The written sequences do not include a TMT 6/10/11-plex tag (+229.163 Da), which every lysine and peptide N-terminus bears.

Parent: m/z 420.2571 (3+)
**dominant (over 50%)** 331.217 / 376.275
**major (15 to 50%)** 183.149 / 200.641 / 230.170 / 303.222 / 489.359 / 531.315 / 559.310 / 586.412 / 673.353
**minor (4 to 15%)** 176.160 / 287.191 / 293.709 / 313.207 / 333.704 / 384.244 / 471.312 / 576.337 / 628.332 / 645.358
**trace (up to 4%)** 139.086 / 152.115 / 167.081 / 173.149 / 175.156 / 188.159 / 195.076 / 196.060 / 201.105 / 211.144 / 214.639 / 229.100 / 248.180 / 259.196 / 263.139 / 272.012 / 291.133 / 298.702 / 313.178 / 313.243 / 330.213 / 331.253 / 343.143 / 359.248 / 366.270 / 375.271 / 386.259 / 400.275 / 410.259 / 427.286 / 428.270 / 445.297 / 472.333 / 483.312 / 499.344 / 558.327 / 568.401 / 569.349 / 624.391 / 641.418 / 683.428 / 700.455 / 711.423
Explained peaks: y(1) 376.275; y(2) 489.359; y(3) 586.412; y(3)++ 293.709; y(4) 700.455; b(1) 331.217; b(2) 428.270; b(3) 559.310; b(4) 673.353; y(1)-NH3 359.248; y(2)-NH3 472.333; y(3)-H2O 568.401; y(4)-NH3 683.428; b(2)-H2O 410.259; a(1) 303.222; a(2) 400.275; a(3) 531.315; a(4) 645.358; internal-PI-CO 183.149; internal-PM-CO 201.105; internal-PI 211.144; internal-PM 229.100; internal-PMN 343.143; intact tag 230.170
Suggested sequence: TPMNPIK 99%
Elemental formula: C51[13C]8H101N11[15N]2O14S | Precursor error: -2.1 ppm | Intensity explained: 78% | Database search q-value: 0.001 | Neutral mass: 1257.749 Da | Order taken from the database: none

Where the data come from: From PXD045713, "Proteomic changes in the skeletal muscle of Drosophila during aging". Sample origin: Drosophila melanogaster. Sample conditions: run type: fraction series; strain: w1118; material: thorax (skeletal muscle), male; mixed conditions: age 1 week and 8 weeks; fraction: 2. Cleaved with trypsin. Instrument used: Orbitrap Fusion. Fragmentation used: HCD.